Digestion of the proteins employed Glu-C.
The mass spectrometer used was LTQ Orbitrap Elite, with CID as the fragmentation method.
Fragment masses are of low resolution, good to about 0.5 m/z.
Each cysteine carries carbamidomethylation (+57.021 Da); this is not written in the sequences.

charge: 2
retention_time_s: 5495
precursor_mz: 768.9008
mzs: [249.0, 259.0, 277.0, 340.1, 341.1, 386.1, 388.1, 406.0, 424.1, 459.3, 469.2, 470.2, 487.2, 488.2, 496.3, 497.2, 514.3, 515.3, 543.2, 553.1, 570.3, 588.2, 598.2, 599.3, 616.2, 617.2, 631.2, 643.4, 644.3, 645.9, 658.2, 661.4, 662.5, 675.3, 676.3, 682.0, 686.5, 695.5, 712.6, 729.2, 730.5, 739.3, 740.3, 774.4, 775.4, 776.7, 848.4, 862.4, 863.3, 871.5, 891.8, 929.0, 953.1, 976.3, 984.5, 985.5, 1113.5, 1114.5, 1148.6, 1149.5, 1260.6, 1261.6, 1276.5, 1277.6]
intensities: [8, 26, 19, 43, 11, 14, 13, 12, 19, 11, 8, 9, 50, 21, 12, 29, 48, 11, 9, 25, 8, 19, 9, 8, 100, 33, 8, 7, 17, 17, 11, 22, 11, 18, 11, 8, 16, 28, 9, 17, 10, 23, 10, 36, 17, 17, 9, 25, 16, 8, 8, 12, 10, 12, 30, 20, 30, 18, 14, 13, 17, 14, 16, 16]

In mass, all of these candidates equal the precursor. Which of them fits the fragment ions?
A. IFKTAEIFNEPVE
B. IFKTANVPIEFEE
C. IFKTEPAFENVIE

B, IFKTANVPIEFEE. Compare the matched b and y ions: 6 for A, 17 for B and 4 for C.

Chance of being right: 99%
Identified fragments: 277.0: y(2) +EE, 424.1: y(3) +F, 553.1: y(4) +E, 862.4: y(7) +VPI, 976.3: y(8) +N, 1148.6: y(10) +TA, 1276.5: y(11) +K, 712.6: y(12)²⁺ +F, 675.3: b(6), 774.4: b(7) +V, 871.5: b(8) +P, 984.5: b(9) +I, 1113.5: b(10) +E, 1260.6: b(11) +F, 631.2: b(11)²⁺, 259.0: y(2)-H2O, 543.2: b(5)-H2O, 658.2: b(6)-NH3, 775.4: b(7) M+1, 863.3: y(7) M+1, 985.5: b(9) M+1, 1114.5: b(10) M+1, 1261.6: b(11) M+1, 1277.6: y(11) M+1